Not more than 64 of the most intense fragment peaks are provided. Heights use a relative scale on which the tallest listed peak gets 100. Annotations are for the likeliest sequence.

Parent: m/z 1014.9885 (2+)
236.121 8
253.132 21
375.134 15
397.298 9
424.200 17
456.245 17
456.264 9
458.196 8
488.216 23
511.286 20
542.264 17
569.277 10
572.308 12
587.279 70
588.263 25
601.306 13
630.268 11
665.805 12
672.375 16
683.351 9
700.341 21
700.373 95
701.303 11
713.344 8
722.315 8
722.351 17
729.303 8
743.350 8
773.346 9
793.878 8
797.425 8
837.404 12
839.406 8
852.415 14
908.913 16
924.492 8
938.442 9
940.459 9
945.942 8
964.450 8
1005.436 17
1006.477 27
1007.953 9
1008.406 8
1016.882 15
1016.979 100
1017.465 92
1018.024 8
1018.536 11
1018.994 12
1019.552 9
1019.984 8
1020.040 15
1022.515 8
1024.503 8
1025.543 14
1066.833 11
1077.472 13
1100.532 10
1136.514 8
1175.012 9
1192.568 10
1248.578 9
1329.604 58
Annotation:
y2 +PH: 253.132
y4 +GN: 424.200
y6 +LY: 700.341
y7 +H: 837.404
y8 +T: 938.442
y11 +PYM: 1329.604
y15(2+): 908.913
b4: 456.245
b5 +M: 587.279
b6 +L: 700.373
b7 +P: 797.425
b10 +YMT: 1192.568
b5-H2O: 569.277
b6-NH3: 683.351
b12-NH3(2+): 713.344
a6: 672.375
p-NH3(2+): 1006.477
internal-DQM: 375.134
internal-LDQM: 488.216
internal-PYMTH: 630.268
internal-PYMTHL: 743.350
Ranking:
- VLDQMLPYMTHLYGNPH: confident, 99%
PTMs: none; Calculated mass: 2027.9597 Da; Explained intensity: 43%; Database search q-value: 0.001; Precursor neutral mass: 2027.962 Da; Peptide ends: one end was not made by the enzyme

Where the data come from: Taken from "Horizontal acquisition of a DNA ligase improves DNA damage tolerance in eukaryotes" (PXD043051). Organism(s): Adineta vaga. Conditions of this sample: material: whole animal soluble protein extract. The digestion used trypsin. The instrument used was timsTOF Pro.